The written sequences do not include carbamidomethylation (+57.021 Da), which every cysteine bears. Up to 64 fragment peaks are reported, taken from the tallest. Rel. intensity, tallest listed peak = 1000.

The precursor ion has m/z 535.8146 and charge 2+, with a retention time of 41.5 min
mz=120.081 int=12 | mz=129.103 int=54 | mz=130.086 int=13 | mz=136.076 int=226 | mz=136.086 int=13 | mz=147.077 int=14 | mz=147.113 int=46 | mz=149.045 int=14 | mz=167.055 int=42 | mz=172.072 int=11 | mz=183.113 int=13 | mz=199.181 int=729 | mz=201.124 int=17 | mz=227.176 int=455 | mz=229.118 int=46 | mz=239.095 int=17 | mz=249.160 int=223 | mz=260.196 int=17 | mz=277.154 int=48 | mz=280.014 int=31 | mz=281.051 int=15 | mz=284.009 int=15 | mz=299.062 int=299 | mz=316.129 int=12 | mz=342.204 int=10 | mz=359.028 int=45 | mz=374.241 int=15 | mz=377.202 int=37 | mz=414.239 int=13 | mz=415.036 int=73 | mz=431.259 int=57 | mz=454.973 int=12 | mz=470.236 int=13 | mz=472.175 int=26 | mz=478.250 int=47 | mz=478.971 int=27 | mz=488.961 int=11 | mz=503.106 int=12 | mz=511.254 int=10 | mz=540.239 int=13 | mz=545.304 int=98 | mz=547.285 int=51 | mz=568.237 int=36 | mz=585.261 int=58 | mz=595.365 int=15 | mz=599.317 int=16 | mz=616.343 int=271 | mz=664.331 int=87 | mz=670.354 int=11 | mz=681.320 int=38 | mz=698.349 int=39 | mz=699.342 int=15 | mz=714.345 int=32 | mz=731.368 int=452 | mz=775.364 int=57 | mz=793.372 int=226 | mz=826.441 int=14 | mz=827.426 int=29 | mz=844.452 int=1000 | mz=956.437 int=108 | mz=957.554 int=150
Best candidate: ILLDANGNIK
Estimated confidence: secure
Monoisotopic mass: 1069.6132 Da | Bonds covered: 8 of 9 | Neutral mass: 1069.615 Da | Residues whose order the peaks leave open: none
Fragment annotation: y1+ = 147.113 | y2+ = 260.196 | y3+ = 374.241 | y4+ = 431.259 | y5+ = 545.304 | y6+ = 616.343 | y7+ = 731.368 | y8+ = 844.452 | b2+ = 227.176 | y1-H2O+ = 129.103 | y1-NH3+ = 130.086 | y4-NH3+ = 414.239 | y6-NH3+ = 599.317 | y7-NH3+ = 714.345 | y8-H2O+ = 826.441 | y8-NH3+ = 827.426 | a2+ = 199.181 | internal NG = 172.072 | internal LD-CO = 201.124 | internal LD = 229.118 | internal LLD = 342.204

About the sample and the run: The sample was prepared from Homo sapiens. Fragmentation used: HCD.